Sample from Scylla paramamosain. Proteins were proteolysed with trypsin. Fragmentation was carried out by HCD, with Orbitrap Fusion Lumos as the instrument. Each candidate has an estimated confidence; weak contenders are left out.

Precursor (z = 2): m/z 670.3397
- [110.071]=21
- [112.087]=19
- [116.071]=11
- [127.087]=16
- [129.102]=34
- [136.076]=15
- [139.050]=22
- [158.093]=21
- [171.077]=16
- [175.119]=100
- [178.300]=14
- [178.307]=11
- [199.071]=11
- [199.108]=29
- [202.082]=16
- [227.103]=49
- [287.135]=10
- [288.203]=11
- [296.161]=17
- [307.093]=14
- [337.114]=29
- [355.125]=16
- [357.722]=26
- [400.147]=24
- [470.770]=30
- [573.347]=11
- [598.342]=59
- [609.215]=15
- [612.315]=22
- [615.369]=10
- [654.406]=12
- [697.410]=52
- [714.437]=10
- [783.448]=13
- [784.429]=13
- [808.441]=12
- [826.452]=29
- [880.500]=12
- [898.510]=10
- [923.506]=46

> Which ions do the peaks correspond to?
y1+ = 175.119; y2+ = 288.203; y5+ = 615.369; y6+ = 714.437; y6++ = 357.722; y8++ = 470.770; b2+ = 199.071; b4+ = 400.147; y1-NH3+ = 158.093; y5-NH3+ = 598.342; y6-NH3+ = 697.410; y7-NH3+ = 826.452; y8-NH3+ = 923.506; b6-NH3+ = 609.215; a2+ = 171.077; internal PE-CO = 199.108; internal SN = 202.082; internal PE = 227.103; imm. R-NH3 = 112.087

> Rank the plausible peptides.
[-17.0265]-QSSNPEVGNRLR
Certainty: confident, 99%
Could also be: -

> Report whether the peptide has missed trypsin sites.
Uncut after R10; total 1.